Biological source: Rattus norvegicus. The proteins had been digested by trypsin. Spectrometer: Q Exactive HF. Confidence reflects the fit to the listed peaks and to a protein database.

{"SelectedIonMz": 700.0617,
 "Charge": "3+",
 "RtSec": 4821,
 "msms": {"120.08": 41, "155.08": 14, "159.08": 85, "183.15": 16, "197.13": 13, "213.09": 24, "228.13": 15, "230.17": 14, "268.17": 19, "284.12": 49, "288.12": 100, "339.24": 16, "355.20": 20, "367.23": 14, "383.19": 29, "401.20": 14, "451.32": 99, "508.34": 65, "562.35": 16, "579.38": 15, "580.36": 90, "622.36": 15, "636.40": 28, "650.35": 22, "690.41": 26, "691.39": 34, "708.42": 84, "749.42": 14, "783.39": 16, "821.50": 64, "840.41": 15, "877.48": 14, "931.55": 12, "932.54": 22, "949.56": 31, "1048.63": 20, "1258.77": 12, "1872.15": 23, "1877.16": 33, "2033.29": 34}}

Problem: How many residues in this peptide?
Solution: 17 amino acid residues.

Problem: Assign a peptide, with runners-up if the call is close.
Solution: SAELPDAVGPIVQLQEK[TMTpro]
Conf.: near certain, 99%
Runners-up: -

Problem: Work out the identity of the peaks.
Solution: 451.32 y1, 580.36 y2, 708.42 y3, 821.50 y4, 949.56 y5, 1048.63 y6, 1258.77 y8, 159.08 b2, 288.12 b3, 401.20 b4, 783.39 b8, 840.41 b9, 562.35 y2-H2O, 690.41 y3-H2O, 691.39 y3-NH3, 931.55 y5-H2O, 932.54 y5-NH3, 383.19 b4-H2O, 155.08 internal-GP, 213.09 internal-PD, 228.13 internal-VQ, 268.17 internal-GPI, 284.12 internal-PDA, 367.23 internal-VGPI

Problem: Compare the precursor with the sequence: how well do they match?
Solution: Referenced to the computed m/z of 700.0620, the error is -0.5 ppm.

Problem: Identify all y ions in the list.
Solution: y1, y2, y3, y4, y5, y6 and y8.

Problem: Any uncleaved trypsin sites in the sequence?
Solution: Count: 0.